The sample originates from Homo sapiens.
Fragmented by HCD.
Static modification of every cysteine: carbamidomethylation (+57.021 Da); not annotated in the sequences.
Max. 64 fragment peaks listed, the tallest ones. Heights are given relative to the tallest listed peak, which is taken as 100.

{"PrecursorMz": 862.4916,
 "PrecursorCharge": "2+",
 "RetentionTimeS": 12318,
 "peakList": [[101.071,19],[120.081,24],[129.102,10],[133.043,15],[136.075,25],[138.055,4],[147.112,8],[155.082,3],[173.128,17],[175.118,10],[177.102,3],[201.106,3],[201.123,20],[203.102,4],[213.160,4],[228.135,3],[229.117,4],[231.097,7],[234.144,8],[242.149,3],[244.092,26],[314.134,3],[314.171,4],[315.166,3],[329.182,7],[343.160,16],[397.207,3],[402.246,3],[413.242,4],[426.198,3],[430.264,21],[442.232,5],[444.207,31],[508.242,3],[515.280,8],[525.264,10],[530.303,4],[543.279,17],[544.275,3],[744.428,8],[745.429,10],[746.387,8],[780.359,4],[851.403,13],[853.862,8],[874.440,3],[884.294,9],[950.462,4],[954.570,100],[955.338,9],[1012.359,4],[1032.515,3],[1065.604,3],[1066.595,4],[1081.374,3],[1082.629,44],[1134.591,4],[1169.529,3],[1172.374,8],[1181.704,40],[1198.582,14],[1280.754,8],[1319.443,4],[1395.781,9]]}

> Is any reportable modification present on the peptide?
Modifications to report: none.

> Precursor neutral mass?
Computed: 1722.969 Da. Method: (m/z − 1.00728) × 2.

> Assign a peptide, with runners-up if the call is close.
SIQDVVQPLTLQVQR
P(correct): 99%

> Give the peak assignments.
imm. Q = 101.071, a2 = 173.128, y1 = 175.118, b2 = 201.123, int(VQ) = 228.135, int(IQ) = 242.149, int(QD) = 244.092, int(DVV) = 314.171, b3 = 329.182, int(QDV) = 343.160, y3 = 402.246, b4-18 = 426.198, int(QDVV) = 442.232, b4 = 444.207, a5 = 515.280, b5-18 = 525.264, y4 = 530.303, b5 = 543.279, y6 = 744.428, y8 = 954.570, y9-17 = 1065.604, y9 = 1082.629, y10 = 1181.704, y11 = 1280.754, y12 = 1395.781

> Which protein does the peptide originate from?
Lipid droplet-regulating VLDL assembly factor AUP1 (AUP1, Q9Y679), residues 180 to 194.

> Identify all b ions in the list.
b2, b3, b4 and b5.

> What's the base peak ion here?
The peak at m/z 954.570 is the ion y8, which here means the last 8 residues (PLTLQVQR), charge 1+.